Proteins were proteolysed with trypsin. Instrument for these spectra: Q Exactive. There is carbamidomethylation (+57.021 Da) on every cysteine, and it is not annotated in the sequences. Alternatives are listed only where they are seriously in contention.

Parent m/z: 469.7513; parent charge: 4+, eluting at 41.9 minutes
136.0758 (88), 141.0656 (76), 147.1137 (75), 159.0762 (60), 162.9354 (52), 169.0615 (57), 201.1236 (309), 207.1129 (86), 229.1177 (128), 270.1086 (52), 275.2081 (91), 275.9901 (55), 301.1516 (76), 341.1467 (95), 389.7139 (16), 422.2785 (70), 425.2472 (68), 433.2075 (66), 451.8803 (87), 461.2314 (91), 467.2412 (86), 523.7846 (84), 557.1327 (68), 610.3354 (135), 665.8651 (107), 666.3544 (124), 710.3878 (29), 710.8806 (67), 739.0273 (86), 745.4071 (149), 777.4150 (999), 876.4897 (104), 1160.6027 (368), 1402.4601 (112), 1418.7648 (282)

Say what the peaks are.
141.07 (internal GT-H2O), 147.11 (y1), 159.08 (internal GT), 201.12 (a2), 229.12 (b2), 275.21 (y2), 301.15 (internal GTAA), 422.28 (y3), 610.34 (y10 2+), 665.87 (y11-NH3 2+), 745.41 (y13 2+), 777.42 (y6), 876.49 (y7), 1418.76 (y12)

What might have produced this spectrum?
VEGTAAQSQKVPEEFKK - 99%